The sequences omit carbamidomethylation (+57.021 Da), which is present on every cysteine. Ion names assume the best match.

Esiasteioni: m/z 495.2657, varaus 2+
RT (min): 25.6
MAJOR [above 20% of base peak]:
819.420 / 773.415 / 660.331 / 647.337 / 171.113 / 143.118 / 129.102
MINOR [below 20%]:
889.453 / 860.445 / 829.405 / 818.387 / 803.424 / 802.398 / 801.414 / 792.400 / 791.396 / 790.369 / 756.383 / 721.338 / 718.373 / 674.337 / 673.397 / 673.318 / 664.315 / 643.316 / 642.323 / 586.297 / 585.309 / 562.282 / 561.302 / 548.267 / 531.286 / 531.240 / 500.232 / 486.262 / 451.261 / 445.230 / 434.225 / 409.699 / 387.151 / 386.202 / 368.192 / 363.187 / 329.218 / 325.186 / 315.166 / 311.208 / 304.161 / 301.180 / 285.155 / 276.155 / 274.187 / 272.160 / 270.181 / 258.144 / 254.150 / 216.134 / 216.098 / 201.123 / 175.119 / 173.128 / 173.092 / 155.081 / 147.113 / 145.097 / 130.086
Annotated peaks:
y1-H2O 129.10
y1-NH3 130.09
a2 143.12
int. TA-CO 145.10
y1 147.11
int. TA-H2O 155.08
b2 171.11
int. TA 173.09
int. VT-CO 173.13
int. VT 201.12
b3-H2O 254.15
y2-H2O 258.14
b3 272.16
y2 276.16
int. AVN 285.16
y6-H2O++ 315.17
b4-H2O 325.19
y3 363.19
int. TAVN 386.20
y4 434.23
p-H2O++ 486.26
y5-NH3 531.24
y5 548.27
y6 647.34
y7 718.37
y8-H2O 801.41
y8-NH3 802.40
y8 819.42
Possible sequences:
1) AVTAVNASEK - 99%
PTMs: none | Molecular formula: C41H72N12O16 | Theoretical neutral mass: 988.5189 Da | Intensity explained: 62% | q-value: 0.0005 | Precursor neutral mass: 988.517 Da | Specificity: one end was not made by the enzyme | Order not fixed by the main ion series: A1-V2

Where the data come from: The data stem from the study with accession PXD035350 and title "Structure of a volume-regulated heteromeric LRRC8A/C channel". The study covers Homo sapiens and Mus musculus. Affinity-purified LRRC8A/C volume-regulated anion channel complexes from HEK293 cells (endogenous or overexpressed) were analysed by targeted mass spectrometry. Heavy-labelled reference peptides were used to determine the absolute ratio of LRRC8A to LRRC8C subunits. Peptides were produced with trypsin as the protease. The instrument was Orbitrap Exploris 480.